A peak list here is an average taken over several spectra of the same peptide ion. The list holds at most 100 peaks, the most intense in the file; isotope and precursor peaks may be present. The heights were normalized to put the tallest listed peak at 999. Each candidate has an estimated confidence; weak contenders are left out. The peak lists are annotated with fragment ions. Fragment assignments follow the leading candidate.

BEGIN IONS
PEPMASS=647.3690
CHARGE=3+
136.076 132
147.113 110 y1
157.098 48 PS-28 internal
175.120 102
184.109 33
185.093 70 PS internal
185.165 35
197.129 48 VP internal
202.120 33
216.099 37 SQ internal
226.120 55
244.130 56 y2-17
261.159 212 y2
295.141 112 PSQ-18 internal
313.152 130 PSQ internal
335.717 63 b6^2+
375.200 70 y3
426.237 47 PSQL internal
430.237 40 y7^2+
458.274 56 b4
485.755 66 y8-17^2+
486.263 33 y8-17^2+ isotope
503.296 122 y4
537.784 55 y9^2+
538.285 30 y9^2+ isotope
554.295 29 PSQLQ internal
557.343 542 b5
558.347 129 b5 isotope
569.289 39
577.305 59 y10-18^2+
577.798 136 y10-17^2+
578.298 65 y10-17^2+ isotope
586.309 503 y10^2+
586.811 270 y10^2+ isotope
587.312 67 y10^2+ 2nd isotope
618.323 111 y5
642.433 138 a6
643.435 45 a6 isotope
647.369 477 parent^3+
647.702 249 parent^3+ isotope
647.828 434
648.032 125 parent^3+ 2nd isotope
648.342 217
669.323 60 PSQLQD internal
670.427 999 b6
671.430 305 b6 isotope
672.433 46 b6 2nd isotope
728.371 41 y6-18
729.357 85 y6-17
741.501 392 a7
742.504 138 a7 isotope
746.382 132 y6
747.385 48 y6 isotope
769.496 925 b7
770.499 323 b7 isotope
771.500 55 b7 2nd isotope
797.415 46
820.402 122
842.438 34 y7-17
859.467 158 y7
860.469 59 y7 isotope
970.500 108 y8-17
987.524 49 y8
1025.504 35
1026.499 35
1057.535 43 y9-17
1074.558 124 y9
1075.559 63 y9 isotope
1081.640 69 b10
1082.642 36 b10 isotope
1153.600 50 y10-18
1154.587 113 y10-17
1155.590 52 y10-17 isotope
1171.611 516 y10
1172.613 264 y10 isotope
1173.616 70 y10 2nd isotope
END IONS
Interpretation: RVTTVLVPSQLQDKNNK (0.99)
Mods: none | Elemental formula: C83H146N26O27 | Bond coverage: 13 of 16 | Taxon: Escherichia coli | Order not shown by the fragments: R1-T4

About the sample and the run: The sample comes from Escherichia coli. Which fragmentation method? HCD.